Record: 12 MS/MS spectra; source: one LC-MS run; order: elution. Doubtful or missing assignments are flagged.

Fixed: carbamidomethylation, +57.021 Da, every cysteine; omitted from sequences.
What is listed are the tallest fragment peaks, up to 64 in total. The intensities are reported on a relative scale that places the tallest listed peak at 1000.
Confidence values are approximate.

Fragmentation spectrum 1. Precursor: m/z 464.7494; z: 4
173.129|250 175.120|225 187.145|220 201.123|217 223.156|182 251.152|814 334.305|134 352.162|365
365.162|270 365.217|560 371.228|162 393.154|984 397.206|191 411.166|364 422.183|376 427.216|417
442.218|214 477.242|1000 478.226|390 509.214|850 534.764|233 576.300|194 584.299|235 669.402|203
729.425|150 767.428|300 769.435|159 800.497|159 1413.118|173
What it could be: {"MDKSQVHEIVLVGGSTR": "probable, 90%"}
Modifications: none; Precursor mass error: +3.4 ppm; Explained intensity: 21%
Ions assigned:
ion	m/z
y(1)+	175.120
y(5)+	477.242
b(8)++	478.226
b(9)++	534.764
b(10)++	584.299

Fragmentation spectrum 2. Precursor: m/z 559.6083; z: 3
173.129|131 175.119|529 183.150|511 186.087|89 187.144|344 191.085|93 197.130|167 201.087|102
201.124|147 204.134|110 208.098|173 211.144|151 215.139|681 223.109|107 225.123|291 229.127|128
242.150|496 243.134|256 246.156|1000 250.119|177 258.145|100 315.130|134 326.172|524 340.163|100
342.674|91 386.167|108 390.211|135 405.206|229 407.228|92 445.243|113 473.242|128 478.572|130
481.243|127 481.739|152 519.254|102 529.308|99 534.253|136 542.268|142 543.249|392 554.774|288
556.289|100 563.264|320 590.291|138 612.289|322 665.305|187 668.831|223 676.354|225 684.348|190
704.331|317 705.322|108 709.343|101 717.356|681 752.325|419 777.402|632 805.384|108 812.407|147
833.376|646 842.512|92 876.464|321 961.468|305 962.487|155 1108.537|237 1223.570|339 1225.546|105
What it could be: {"FSAHIQQLSMESNGK": "probable, 90%"}
Modifications: none; Precursor mass error: +2.5 ppm; Explained intensity: 9%
Ions assigned:
ion	m/z
y(2)+	204.134
y(4)+	405.206
y(5)+	534.253
y(7)+	752.325
b(5)+	556.289
b(6)+	684.348
b(6)++	342.674
b(7)+	812.407
Another precursor seems to contribute: LQPLDFKENAEQSR (3+, m/z 558.95): y(1)+ 175.119, b(2)+ 242.150, y(3)+ 390.211, y(4)+ 519.254, y(5)+ 590.291, y(6)+ 704.331, y(7)+ 833.376, y(8)+ 961.468, y(9)+ 1108.537, y(10)+ 1223.570

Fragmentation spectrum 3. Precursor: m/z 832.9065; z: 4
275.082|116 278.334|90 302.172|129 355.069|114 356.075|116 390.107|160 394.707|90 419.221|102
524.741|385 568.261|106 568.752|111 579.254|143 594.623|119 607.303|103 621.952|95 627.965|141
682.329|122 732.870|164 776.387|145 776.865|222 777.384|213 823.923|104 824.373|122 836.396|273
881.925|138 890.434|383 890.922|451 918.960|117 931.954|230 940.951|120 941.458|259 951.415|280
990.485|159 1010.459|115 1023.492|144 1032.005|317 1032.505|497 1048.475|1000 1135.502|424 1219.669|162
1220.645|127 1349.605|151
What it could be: {"NCDLNKNLEGHTGVLNTVTISPDGSLCASGGK": "probable, 90%"}
Modifications: only the fixed ones; Precursor mass error: +4.4 ppm; Explained intensity: 65%
Ions assigned:
ion	m/z
y(5)+	419.221
y(6)+	579.254
y(9)+	836.396
y(10)+	951.415
y(11)+	1048.475
y(11)++	524.741
y(12)+	1135.502
y(12)++	568.261
b(2)+	275.082
b(3)+	390.107
b(14)++	776.865
b(16)++	890.434
b(17)++	940.951
b(18)++	990.485
b(29)+++	1023.492
b(16)-NH3++	881.925
b(17)-H2O++	931.954
b(19)-H2O++	1032.005
b(19)-NH3++	1032.505
internal TVT	302.172
b(17)++ isotope	941.458

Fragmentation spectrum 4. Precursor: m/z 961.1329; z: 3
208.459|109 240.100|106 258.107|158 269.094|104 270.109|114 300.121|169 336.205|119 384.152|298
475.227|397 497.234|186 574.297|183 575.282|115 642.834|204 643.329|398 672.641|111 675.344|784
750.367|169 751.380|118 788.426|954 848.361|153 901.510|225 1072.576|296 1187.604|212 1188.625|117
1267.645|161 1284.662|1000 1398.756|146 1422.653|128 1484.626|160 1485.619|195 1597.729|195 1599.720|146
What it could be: {"TSEQSSDIEKSYELPDGNIITVGNER": "probable, 90%"}
Modifications: none; Precursor mass error: +5.0 ppm; Explained intensity: 78%
Ions assigned:
ion	m/z
y(4)+	475.227
y(5)+	574.297
y(6)+	675.344
y(7)+	788.426
y(8)+	901.510
y(10)+	1072.576
y(11)+	1187.604
y(12)+	1284.662
y(12)++	642.834
b(8)+	848.361
b(13)+	1484.626
b(14)+	1597.729
y(12)-NH3+	1267.645
b(3)-H2O+	300.121
internal EQ-H2O	240.100
internal EQ	258.107
internal PDG	270.109
internal PDGN	384.152
internal PDGNI	497.234
b(13)+ isotope	1485.619

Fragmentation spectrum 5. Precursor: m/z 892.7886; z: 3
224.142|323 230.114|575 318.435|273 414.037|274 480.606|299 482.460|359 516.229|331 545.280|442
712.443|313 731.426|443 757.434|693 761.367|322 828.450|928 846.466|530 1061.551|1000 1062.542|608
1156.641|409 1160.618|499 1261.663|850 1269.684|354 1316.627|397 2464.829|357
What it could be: {"GMDKIIVSEDNNVTVTNDGATILEK": "probable, 90%"}
Modifications: none; Precursor mass error: +4.3 ppm; Explained intensity: 60%
Ions assigned:
ion	m/z
y(7)+	731.426
y(8)+	846.466
y(10)+	1061.551
y(11)+	1160.618
y(12)+	1261.663
b(5)+	545.280
b(7)+	757.434
b(12)+	1316.627
y(8)-H2O+	828.450
internal GAT	230.114

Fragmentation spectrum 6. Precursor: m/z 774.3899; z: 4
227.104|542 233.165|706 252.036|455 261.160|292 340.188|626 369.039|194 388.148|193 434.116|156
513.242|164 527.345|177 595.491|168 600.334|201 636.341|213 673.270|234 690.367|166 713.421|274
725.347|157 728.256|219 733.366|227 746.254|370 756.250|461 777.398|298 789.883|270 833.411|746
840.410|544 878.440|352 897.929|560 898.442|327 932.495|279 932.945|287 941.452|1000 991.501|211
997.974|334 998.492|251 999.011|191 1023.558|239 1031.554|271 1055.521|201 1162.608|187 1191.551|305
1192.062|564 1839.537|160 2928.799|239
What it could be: {"IFPELIGGSADLSESNCTSLKEENDIKK": "probable, 90%"}
Modifications: only the fixed ones; Precursor mass error: +4.2 ppm; Explained intensity: 45%
Ions assigned:
ion	m/z
y(13)++	789.883
y(14)++	833.411
y(15)++	897.929
y(16)++	941.452
y(17)++	997.974
y(18)++	1055.521
y(22)++	1191.551
b(2)+	261.160
b(5)+	600.334
b(6)+	713.421
y(16)-NH3++	932.945
a(2)+	233.165
internal PEL	340.188
y(22)++ isotope	1192.062

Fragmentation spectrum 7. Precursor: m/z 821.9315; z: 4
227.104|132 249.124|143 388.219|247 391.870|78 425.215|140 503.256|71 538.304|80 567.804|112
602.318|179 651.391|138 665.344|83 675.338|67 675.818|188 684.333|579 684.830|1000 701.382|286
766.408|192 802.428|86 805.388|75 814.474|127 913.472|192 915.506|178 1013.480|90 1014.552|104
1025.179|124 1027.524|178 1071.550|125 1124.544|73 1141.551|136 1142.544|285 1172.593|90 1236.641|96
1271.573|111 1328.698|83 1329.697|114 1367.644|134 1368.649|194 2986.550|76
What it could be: {"VINDRFGIVEGLM[Oxidation]TTVHASTANQLVVDGPSK": "possible, 60%"}
Ions assigned:
ion	m/z
y(4)+	388.219
y(6)+	602.318
y(7)+	701.382
y(8)+	814.474
y(21)++	1071.550
b(7)+	802.428
b(8)+	915.506
Another precursor seems to contribute: EFPENNFDLIYSR (2+, m/z 822.39): y(3)+ 425.215, y(4)+ 538.304, y(6)+ 766.408, y(8)+ 1027.524

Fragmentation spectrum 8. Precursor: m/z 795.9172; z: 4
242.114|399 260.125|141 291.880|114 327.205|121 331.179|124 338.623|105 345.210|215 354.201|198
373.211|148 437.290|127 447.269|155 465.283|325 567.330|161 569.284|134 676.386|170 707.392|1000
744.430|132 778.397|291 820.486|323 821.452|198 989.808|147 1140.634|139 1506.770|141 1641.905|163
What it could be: {"TTGIVLDSGDGVSHTVPIYEGYVLPHAINR": "possible, 60%"}
Ions assigned:
ion	m/z
y(6)+	707.392
y(6)++	354.201
y(7)+	820.486
y(14)+	1641.905
y(14)++	821.452
b(3)+	260.125
b(4)+	373.211
b(3)-H2O+	242.114

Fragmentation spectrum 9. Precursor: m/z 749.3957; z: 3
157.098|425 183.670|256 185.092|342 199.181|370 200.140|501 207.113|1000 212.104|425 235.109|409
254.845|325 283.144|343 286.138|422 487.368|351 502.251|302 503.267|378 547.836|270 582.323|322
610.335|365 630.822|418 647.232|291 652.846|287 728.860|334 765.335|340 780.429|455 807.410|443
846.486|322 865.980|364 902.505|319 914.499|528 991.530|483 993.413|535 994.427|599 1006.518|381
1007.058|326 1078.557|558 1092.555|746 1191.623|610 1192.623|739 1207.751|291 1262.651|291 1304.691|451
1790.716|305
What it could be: {"FSPSPNQAIIVSCGWDKLVK": "probable, 90%"}
Modifications: only the fixed ones; Precursor mass error: +3.9 ppm; Explained intensity: 36%
Ions assigned:
ion	m/z
y(4)+	487.368
y(8)++	503.267
y(9)+	1092.555
y(10)+	1191.623
y(11)+	1304.691
y(11)++	652.846
y(15)++	865.980
y(16)++	914.499
y(18)++	1006.518
b(2)+	235.109
a(2)+	207.113
y(10)+ isotope	1192.623

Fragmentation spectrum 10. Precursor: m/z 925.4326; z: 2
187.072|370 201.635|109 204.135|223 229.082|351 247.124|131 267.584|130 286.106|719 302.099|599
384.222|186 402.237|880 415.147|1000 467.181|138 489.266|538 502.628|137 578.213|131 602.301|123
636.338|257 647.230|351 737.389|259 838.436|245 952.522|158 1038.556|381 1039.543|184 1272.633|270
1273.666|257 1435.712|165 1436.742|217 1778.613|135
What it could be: {"[Acetyl]-ADGEYSFSLTTFSPTGK": "confident, 99%"}
Modifications: acetylation on the N-terminus; Precursor mass error: +4.8 ppm; Explained intensity: 80%
Ions assigned:
ion	m/z
y(2)+	204.135
y(4)+	402.237
y(5)+	489.266
y(6)+	636.338
y(7)+	737.389
y(8)+	838.436
y(10)+	1038.556
y(12)+	1272.633
y(13)+	1435.712
b(2)+	229.082
b(3)+	286.106
b(4)+	415.147
b(5)+	578.213
y(4)-H2O+	384.222
b(6)-H2O+	647.230
internal GE	187.072
internal DGE	302.099

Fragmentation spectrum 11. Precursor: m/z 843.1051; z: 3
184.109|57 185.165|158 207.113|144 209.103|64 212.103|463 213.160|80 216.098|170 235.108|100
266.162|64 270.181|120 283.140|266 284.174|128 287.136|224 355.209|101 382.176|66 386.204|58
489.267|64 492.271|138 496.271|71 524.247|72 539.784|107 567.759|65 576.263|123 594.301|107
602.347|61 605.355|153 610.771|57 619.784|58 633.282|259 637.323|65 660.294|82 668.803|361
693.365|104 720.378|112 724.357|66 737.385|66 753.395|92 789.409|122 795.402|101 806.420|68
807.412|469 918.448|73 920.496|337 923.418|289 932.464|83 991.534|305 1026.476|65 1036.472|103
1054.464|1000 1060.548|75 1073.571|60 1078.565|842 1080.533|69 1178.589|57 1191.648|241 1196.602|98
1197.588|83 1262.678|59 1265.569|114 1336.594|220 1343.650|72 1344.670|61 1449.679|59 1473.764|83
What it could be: {"AYFLDGSLLKETGTLESQLEANK": "possible, 60%"}
Ions assigned:
ion	m/z
y(7)+	789.409
y(8)+	918.448
y(20)++	1073.571
b(2)+	235.108
b(3)+	382.176
y(7)-H2O++	386.204
y(12)-NH3++	637.323
a(2)+	207.113

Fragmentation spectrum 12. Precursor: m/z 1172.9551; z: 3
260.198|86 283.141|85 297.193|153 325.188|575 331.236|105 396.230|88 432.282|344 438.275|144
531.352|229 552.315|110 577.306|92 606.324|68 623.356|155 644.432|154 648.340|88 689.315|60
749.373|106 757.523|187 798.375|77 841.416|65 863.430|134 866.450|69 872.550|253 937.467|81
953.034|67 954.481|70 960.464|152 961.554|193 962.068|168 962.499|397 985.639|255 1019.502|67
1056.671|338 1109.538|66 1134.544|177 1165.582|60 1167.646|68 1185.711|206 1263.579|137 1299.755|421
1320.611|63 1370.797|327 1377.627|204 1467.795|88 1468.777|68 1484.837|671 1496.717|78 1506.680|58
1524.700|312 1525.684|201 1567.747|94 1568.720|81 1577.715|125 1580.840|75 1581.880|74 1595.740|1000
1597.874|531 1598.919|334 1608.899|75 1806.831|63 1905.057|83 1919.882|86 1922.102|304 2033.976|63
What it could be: {"KYGIDATNVGDEGGFAPNILNANEALDLLVTAIK": "probable, 90%"}
Modifications: none; Precursor mass error: +8.2 ppm; Explained intensity: 76%
Ions assigned:
ion	m/z
y(2)+	260.198
y(3)+	331.236
y(4)+	432.282
y(5)+	531.352
y(6)+	644.432
y(7)+	757.523
y(8)+	872.550
y(9)+	985.639
y(10)+	1056.671
y(11)+	1185.711
y(12)+	1299.755
y(13)+	1370.797
y(14)+	1484.837
y(18)+	1922.102
y(18)++	961.554
b(5)+	577.306
b(6)+	648.340
b(8)+	863.430
b(9)+	962.499
b(11)+	1134.544
b(12)+	1263.579
b(13)+	1320.611
b(14)+	1377.627
b(14)++	689.315
b(15)+	1524.700
b(16)+	1595.740
b(16)++	798.375
b(18)+	1806.831
b(19)++	960.464
b(22)++	1109.538
y(14)-NH3+	1467.795
y(18)-NH3+	1905.057
y(18)-NH3++	953.034
b(15)-H2O+	1506.680
b(16)-H2O+	1577.715
a(16)+	1567.747
internal APN	283.141
internal PNI	325.188
internal PNIL	438.275
internal PNILN	552.315
internal PNILNA	623.356

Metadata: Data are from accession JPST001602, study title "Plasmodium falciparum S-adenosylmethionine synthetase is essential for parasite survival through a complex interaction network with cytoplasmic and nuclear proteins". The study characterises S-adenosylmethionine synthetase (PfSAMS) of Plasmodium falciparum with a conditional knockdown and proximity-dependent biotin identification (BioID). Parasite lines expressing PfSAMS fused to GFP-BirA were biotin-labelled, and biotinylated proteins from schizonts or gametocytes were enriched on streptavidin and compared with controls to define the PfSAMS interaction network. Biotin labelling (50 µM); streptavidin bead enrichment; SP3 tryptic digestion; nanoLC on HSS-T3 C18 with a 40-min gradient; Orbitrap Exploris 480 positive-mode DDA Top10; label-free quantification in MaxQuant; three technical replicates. Recorded for this sample: organism: Plasmodium falciparum; strain: NF54; extract: streptavidin pull-down of biotinylated proteins; method: nanoLC-MS/MS Orbitrap Exploris 480 DDA positive mode. The digestion used trypsin. Fragmentation by HCD.